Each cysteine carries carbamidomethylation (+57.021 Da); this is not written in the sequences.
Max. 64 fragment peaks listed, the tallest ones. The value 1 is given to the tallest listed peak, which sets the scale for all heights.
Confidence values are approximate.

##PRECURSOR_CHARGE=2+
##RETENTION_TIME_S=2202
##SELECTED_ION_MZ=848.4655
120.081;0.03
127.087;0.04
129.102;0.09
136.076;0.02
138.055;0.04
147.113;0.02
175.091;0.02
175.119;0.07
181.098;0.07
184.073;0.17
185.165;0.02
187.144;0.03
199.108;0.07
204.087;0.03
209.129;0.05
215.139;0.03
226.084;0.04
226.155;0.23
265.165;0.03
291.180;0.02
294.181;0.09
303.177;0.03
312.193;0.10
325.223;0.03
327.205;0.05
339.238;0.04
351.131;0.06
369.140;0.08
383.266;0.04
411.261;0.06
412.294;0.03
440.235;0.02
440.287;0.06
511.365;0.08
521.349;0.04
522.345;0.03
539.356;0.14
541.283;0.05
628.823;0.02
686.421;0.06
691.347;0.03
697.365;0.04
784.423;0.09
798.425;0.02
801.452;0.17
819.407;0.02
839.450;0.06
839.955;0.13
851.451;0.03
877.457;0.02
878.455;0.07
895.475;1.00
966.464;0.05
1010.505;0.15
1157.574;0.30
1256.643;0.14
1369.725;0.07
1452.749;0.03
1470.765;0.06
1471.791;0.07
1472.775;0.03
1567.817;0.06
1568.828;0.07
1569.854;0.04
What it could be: {"KPTLVFDPTGVTHQR": 0.99}
PTMs: none | Chemical formula: C76H122N22O22 | Intensity explained: 78% | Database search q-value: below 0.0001
Assigned peaks: y8 (895.475), y10 (1157.574), b2 (226.155), b7 (801.452), y9 (1010.505), b5 (539.356), y11 (1256.643), parent-NH3++ (839.955), int PTL (312.193), int PTL-H2O (294.181), y14++ (784.423), a5 (511.365), y14 13C (1568.828), int PT (199.108), int PT-H2O (181.098), y8-NH3 (878.455), y1 (175.119), y12 (1369.725), parent-H2O++ (839.450), y13 (1470.765), int PTLV (411.261), b4 (440.287), y14 (1567.817), b6 (686.421), b3 (327.205), y4 (541.283), b2-NH3 (209.129), y6 (697.365), b5-H2O (521.349), int TL (215.139), y13-H2O (1452.749), F immonium (120.081), int TL-CO (187.144), a4 (412.294), y2 (303.177), y7 (798.425), y8-H2O (877.457), y3 (440.235), y11++ (628.823)

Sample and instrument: Cleavage enzyme: trypsin. Fragmentation used: HCD.